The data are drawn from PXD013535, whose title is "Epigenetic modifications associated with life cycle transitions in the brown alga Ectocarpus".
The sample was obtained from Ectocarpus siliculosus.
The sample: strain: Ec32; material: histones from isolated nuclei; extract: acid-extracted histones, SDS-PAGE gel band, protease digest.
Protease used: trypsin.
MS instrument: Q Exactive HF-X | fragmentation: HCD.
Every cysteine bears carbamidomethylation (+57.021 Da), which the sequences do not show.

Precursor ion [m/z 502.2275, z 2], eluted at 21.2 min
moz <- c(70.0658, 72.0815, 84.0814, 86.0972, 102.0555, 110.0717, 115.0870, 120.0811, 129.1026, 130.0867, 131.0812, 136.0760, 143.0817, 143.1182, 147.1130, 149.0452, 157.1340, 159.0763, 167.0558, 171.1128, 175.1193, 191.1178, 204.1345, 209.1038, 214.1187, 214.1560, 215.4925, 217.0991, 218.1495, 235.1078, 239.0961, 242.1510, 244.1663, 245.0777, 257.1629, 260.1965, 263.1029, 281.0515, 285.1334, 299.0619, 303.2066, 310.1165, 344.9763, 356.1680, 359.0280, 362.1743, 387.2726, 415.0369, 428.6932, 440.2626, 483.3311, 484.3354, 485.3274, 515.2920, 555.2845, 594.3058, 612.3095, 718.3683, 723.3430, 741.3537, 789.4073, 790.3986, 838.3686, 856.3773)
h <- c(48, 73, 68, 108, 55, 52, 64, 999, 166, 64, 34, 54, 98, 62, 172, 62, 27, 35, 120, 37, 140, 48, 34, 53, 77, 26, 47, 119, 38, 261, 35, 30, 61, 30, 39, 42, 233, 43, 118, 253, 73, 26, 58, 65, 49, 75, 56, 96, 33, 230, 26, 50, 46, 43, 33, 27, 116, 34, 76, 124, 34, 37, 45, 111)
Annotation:
y1 +K	147.1130
y3 +GV	303.2066
y4 +H	440.2626
y5 +D	555.2845
y6 +G	612.3095
y7 +E	741.3537
y8 +D	856.3773
y8^2+	428.6932
b2 +FD	263.1029
y1-H2O	129.1026
y1-NH3	130.0867
y6-H2O	594.3058
y7-H2O	723.3430
y7-H2O^2+	362.1743
y8-H2O	838.3686
a2	235.1078
internal DE	245.0777
internal GDH	310.1165
V immonium	72.0815
K-NH3 immonium	84.0814
E immonium	102.0555
H immonium	110.0717
F immonium	120.0811
Candidates:
1) FDEGDHGVK: 99%
Mods: none; Molecular formula: C43H62N12O16; Calculated mass: 1002.4407 Da; Precursor error: -0.2 ppm; Explained intensity: 55%; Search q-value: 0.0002; From protein: NosD copper-binding protein (Esi_0395_0016, D7G073); Position in protein: 220-228; Precursor neutral mass: 1002.440 Da